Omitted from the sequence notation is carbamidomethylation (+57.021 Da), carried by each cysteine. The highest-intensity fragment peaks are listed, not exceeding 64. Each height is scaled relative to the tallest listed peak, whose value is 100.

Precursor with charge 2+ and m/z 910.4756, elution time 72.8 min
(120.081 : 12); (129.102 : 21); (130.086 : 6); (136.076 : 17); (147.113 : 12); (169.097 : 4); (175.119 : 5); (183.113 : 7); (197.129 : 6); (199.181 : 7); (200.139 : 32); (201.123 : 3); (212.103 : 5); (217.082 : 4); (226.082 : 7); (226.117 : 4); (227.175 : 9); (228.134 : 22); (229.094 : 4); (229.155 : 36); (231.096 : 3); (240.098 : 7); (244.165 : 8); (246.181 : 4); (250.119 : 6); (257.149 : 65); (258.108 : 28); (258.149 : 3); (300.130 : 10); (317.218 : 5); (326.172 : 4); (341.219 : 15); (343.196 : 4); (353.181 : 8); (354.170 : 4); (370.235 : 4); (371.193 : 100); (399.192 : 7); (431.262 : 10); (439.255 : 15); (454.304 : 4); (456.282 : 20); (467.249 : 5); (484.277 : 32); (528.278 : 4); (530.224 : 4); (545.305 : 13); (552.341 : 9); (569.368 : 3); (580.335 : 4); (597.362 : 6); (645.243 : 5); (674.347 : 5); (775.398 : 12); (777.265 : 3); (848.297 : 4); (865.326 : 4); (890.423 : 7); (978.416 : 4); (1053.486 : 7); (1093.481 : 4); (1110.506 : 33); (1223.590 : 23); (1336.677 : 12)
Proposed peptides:
* IE(+14.02)NIILGYDTENNAVK - 90%
PTMs: methylation on E2 | Elemental formula: C80H130N20O28 | Monoisotopic mass: 1818.9363 Da | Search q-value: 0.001 | Protein: Formate--tetrahydrofolate ligase (fhs, Q73RR6) | Organism: Treponema denticola | Order not fixed by the main ion series: I1-E2
What each peak is: 129.102 y1-H2O, 130.086 y1-NH3, 136.076 imm(Y), 147.113 y1, 199.181 internal II-CO, 200.139 internal NI-CO, 217.082 internal DT, 227.175 internal II, 228.134 internal NI, 229.094 internal NN, 229.155 a2, 231.096 internal TE, 240.098 internal E(+14.02)N-H2O, 246.181 y2, 257.149 b2, 258.108 internal E(+14.02)N, 300.130 internal NNA, 317.218 y3, 341.219 internal NII, 343.196 a3, 353.181 b3-H2O, 354.170 b3-NH3, 371.193 b3, 431.262 y4, 454.304 internal NIIL, 456.282 a4, 467.249 b4-NH3, 484.277 b4, 528.278 y5-NH3, 545.305 y5, 569.368 a5, 580.335 b5-NH3, 597.362 b5, 674.347 y6, 775.398 y7, 890.423 y8, 1053.486 y9, 1093.481 y10-NH3, 1110.506 y10, 1223.590 y11, 1336.677 y12

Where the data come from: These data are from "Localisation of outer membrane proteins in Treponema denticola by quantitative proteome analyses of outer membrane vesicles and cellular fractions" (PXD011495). Organism(s): Treponema denticola ATCC 35405. Sample conditions: strain: ATCC 35405. Enzyme used for proteolysis: trypsin. Measurements were performed with Q Exactive as the instrument.